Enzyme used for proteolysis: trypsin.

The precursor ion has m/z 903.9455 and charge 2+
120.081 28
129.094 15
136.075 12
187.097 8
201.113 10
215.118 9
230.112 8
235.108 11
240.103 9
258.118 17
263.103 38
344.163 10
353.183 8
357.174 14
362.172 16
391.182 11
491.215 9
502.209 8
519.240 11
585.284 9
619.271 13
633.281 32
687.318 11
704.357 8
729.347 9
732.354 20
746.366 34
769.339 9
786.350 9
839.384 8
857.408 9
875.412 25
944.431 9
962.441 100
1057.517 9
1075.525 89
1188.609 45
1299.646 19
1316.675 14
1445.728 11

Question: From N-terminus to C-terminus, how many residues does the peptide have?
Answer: Residue count: 15.

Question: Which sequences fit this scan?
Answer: FDVEQLLSELNQDEK
ID confidence: high, 99%
Other possibilities: nothing close

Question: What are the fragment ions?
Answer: 120.081 is immonium F, 235.108 is a2, 263.103 is b2, 344.163 is b3-H2O, 357.174 is int. VEQ, 362.172 is b3, 391.182 is y3, 491.215 is b4, 502.209 is y4-NH3, 519.240 is y4, 619.271 is b5, 633.281 is y5, 704.357 is a6, 729.347 is y6-NH3, 732.354 is b6, 746.366 is y6, 857.408 is y7-H2O, 875.412 is y7, 944.431 is y8-H2O, 962.441 is y8, 1057.517 is y9-H2O, 1075.525 is y9, 1188.609 is y10, 1299.646 is y11-NH3, 1316.675 is y11